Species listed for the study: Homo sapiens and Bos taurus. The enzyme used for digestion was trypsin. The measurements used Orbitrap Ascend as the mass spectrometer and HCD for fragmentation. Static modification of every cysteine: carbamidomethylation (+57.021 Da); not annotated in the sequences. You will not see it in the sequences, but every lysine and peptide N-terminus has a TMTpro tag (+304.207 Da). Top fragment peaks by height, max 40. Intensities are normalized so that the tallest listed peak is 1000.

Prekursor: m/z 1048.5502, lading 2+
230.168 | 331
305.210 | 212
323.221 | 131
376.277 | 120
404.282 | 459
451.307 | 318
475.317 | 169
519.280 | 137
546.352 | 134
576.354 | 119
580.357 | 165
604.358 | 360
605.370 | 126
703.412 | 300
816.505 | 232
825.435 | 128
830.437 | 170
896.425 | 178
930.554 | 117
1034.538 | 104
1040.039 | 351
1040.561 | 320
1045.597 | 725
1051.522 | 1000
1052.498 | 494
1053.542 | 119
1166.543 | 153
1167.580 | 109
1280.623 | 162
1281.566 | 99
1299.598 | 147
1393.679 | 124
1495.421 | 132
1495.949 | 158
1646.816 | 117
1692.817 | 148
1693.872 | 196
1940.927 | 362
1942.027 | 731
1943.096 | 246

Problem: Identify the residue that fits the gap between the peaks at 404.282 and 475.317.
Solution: The difference is 71.035, which corresponds to alanine (A), residue mass 71.037.

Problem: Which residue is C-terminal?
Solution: Lysine (K)

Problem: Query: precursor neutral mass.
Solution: Result 2095.086 Da; calc: (m/z − 1.00728) × 2.

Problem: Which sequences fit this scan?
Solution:
  VAEVLNDPENMEK (prob. 0.99)

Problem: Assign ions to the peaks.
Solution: y1 (451.307), y2 (580.357), y4 (825.435), y6 (1051.522), y7 (1166.543), y8 (1280.623), y9 (1393.679), y12 (1692.817), b1 (404.282), b2 (475.317), b3 (604.358), b4 (703.412), b5 (816.505), b6 (930.554), b7 (1045.597), a3 (576.354), precursor-NH3^2+ (1040.039), whole tag (305.210)

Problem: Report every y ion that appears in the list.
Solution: y1, y2, y4, y6, y7, y8, y9 and y12.

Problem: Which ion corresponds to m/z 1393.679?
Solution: Ion y9 is the peak at m/z 1393.679: the last 9 residues (LNDPENMEK), charge 1+.

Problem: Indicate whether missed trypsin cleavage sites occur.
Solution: The peptide contains none.